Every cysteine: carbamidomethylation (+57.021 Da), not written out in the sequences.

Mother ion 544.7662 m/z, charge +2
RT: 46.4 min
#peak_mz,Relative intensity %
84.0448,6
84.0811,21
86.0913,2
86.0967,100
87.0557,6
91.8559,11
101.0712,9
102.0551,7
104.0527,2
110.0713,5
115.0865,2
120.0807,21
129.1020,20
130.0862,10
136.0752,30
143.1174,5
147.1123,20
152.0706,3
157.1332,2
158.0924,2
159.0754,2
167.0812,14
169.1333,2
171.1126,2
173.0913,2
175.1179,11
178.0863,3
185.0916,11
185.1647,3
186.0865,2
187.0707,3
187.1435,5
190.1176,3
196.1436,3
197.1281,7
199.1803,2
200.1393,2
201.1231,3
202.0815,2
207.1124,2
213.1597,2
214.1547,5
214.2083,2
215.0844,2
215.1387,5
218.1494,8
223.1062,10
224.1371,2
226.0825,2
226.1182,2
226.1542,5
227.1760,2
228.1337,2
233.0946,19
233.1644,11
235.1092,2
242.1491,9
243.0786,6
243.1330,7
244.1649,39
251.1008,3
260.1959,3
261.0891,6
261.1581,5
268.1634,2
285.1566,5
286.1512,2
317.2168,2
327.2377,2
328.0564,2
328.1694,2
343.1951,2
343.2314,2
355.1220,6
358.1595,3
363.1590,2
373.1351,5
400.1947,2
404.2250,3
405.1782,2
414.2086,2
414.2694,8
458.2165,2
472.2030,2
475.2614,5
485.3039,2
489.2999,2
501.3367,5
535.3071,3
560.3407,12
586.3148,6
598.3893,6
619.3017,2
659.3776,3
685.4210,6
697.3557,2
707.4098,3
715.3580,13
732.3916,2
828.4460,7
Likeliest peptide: EMIEDQVPK
Confidence: high, 99%
Backbone bonds with an ion: 6 of 8; Protein match: Dynamin-related protein DNM1 (DNM1, P54861); Organism: Saccharomyces cerevisiae; Neutral mass: 1087.518 Da; Stretches of unproven order: E1-M2, D5-Q6
Matched peaks: 147.1123: y1; 244.1649: y2; 343.2314: y3; 586.3148: y5; 715.3580: y6; 828.4460: y7; 261.0891: b2; 129.1020: y1-H2O; 130.0862: y1-NH3; 226.1542: y2-H2O; 697.3557: y6-H2O; 243.0786: b2-H2O; 102.0551: a1; 233.0946: a2; 355.1220: EDQ-H2O internal; 358.1595: IED internal; 373.1351: EDQ internal; 472.2030: EDQV internal; 84.0448: imm E-H2O; 84.0811: imm K-NH3; 86.0967: imm L/I; 101.0712: imm Q; 104.0527: imm M

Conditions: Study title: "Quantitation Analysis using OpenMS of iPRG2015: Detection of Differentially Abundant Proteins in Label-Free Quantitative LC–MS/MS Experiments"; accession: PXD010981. This sample is of Saccharomyces cerevisiae origin. Sample conditions: strain: S288c (ATCC 204508); material: tryptic digest of whole cells with spiked-in protein digests; spike-in mixture: sample 1. The enzyme used for digestion was trypsin. Spectra from Q Exactive, fragmentation method HCD.